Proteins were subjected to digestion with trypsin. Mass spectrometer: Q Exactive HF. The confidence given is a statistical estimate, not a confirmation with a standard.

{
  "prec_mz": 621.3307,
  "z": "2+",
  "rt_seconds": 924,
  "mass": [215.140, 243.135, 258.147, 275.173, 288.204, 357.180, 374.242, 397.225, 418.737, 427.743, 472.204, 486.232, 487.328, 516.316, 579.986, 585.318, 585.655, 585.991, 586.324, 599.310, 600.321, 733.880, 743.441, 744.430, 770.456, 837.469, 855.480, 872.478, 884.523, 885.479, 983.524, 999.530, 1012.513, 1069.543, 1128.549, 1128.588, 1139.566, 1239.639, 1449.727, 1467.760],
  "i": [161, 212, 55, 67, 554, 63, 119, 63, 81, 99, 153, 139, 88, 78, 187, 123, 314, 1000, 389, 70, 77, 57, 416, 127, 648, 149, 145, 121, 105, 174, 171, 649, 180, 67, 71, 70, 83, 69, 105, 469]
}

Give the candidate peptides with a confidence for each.
LENDPWLVQK 99%

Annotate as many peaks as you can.
y2 = 275.173; y3 = 374.242; y4 = 487.328; y6 = 770.456; y7 = 885.479; y8 = 999.530; y9 = 1128.549; b2 = 243.135; b3 = 357.180; b4 = 472.204; y2-NH3 = 258.147; a2 = 215.140; int. PWL = 397.225

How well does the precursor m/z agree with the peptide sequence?
From the calculated m/z, 621.3299, an error of +1.3 ppm follows.

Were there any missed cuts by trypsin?
No missed sites.

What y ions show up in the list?
y2, y3, y4, y6, y7, y8 and y9.